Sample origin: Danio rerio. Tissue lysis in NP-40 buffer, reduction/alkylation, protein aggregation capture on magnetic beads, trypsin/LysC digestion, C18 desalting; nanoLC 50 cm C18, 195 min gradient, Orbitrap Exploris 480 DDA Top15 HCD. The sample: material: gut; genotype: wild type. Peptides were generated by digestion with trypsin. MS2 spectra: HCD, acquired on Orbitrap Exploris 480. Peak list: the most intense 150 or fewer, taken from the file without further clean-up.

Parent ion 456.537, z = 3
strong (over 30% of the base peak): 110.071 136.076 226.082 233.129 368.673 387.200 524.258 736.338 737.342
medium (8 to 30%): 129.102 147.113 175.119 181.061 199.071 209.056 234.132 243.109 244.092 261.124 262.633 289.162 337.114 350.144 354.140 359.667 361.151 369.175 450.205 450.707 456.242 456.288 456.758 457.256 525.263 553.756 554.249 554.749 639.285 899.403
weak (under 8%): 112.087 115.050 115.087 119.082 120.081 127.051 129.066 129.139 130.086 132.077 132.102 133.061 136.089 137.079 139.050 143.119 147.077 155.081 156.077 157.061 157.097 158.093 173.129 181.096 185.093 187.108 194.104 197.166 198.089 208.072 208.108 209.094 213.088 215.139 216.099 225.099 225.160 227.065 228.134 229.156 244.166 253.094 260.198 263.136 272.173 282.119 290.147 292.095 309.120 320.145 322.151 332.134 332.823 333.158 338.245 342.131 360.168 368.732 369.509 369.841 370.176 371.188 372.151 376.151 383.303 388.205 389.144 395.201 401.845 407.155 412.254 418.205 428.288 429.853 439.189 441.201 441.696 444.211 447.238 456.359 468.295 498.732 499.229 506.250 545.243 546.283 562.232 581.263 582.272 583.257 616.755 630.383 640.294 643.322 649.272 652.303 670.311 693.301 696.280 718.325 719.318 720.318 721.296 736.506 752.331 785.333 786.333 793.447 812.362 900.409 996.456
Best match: ENQPYPDHPDR [firm]
PTMs: none; Calculated monoisotopic mass: 1366.5902 Da; Matched intensity: 67%; Measured neutral mass: 1366.589 Da; Order not shown by the fragments: E1-N2
Fragment assignments:
- Imm-H, 110.071
- Imm-R-NH3, 112.087
- Imm-Y, 136.076
- Imm-Y isotope, 137.079
- y1-NH3, 158.093
- y1, 175.119
- internal-PD-CO, 185.093
- y3 2+, 194.104
- internal-PD, 213.088
- a2, 216.099
- internal-DH-CO, 225.099
- b2-H2O, 226.082
- b2-NH3, 227.065
- internal-PY-CO, 233.129
- internal-PY-CO isotope, 234.132
- internal-NQ, 243.109
- b2, 244.092
- internal-DH, 253.094
- internal-PY, 261.124
- y4 2+, 262.633
- y4 2+ isotope, 263.136
- y2, 290.147
- y5 2+, 320.145
- y8 3+, 332.823
- y8 3+ isotope, 333.158
- internal-PDH, 350.144
- b3-H2O, 354.140
- y6-H2O 2+, 359.667
- y6-H2O 2+ isotope, 360.168
- y6 2+, 368.673
- y6 2+ isotope, 369.175
- b3, 372.151
- internal-YPD, 376.151
- y3, 387.200
- y3 isotope, 388.205
- y7-H2O 2+, 441.201
- y7-NH3 2+, 441.696
- y7 2+, 450.205
- y7 2+ isotope, 450.707
- y8 2+, 498.732
- y8 2+ isotope, 499.229
- y4-H2O, 506.250
- y4, 524.258
- y4 isotope, 525.263
- y9-H2O 2+, 553.756
- y9-NH3 2+, 554.249
- y9-NH3 2+ isotope, 554.749
- y5, 639.285
- y5 isotope, 640.294
- y6-H2O, 718.325
- y6-NH3, 719.318
- y6-NH3 isotope, 720.318
- y6, 736.338
- y6 isotope, 737.342
- y7, 899.403
- y7 isotope, 900.409
- y8, 996.456